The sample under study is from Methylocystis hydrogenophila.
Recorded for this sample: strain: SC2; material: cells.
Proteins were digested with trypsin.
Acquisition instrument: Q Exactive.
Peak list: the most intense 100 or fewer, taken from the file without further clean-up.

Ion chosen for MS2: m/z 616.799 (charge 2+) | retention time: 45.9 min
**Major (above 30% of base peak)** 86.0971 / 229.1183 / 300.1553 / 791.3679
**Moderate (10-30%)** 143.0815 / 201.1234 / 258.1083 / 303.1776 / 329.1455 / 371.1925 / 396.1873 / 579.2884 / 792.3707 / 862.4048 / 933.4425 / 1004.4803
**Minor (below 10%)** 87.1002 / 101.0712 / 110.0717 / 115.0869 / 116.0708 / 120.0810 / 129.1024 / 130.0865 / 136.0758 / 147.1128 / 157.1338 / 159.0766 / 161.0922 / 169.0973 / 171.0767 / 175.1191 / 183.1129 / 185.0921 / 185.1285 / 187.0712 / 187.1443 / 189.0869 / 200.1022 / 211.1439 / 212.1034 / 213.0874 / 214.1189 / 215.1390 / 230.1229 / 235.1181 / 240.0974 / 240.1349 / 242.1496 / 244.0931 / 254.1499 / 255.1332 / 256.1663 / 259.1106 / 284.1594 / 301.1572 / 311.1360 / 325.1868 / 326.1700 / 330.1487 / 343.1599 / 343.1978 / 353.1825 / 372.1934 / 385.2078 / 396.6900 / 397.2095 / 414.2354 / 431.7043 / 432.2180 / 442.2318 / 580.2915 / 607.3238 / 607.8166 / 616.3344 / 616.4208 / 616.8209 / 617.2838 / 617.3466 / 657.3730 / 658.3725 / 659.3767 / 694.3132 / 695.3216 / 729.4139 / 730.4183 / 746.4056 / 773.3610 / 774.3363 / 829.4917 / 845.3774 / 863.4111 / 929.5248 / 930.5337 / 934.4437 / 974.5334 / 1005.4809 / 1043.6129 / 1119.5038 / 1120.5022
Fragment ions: [(791.3679, "y6"), (300.1553, "b3"), (229.1183, "b2"), (86.0971, "immonium L/I"), (792.3707, "y6 13C"), (862.4048, "y7"), (258.1083, "internal EQ"), (579.2884, "y4"), (329.1455, "internal DAAA"), (396.1873, "y6++"), (933.4425, "y8"), (1004.4803, "y9"), (371.1925, "b4"), (201.1234, "a2"), (303.1776, "y2"), (143.0815, "internal AA"), (863.4111, "y7 13C"), (175.1191, "y1"), (1119.5038, "y10"), (1005.4809, "y9 13C"), (694.3132, "y5"), (343.1978, "a4"), (214.1189, "internal AAA"), (934.4437, "y8 13C"), (187.0712, "internal DA"), (396.6900, "y6++ 13C"), (431.7043, "y7++"), (414.2354, "a5"), (580.2915, "y4 13C"), (213.0874, "internal PD"), (442.2318, "b5"), (301.1572, "b3 13C"), (774.3363, "y6-NH3"), (169.0973, "internal AP"), (1120.5022, "y10 13C"), (432.2180, "y3"), (115.0869, "internal AA-CO"), (240.1349, "internal AAP"), (353.1825, "b4-H2O"), (120.0810, "immonium F"), (230.1229, "b2 13C"), (330.1487, "internal DAAA 13C"), (372.1934, "b4 13C"), (240.0974, "internal EQ-H2O"), (185.0921, "internal PD-CO"), (87.1002, "immonium L/I 13C"), (695.3216, "y5 13C"), (101.0712, "immonium Q"), (259.1106, "internal EQ 13C"), (773.3610, "y6-H2O"), (159.0766, "internal DA-CO"), (845.3774, "y7-NH3")]
Best hit: LDAAAPDFEQR (confidence 0.99)
Calculated mass: 1231.5833 Da; Share of listed intensity explained: 82%; Cleavages seen: 10 of 10; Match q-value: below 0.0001; Observed mass: 1231.583 Da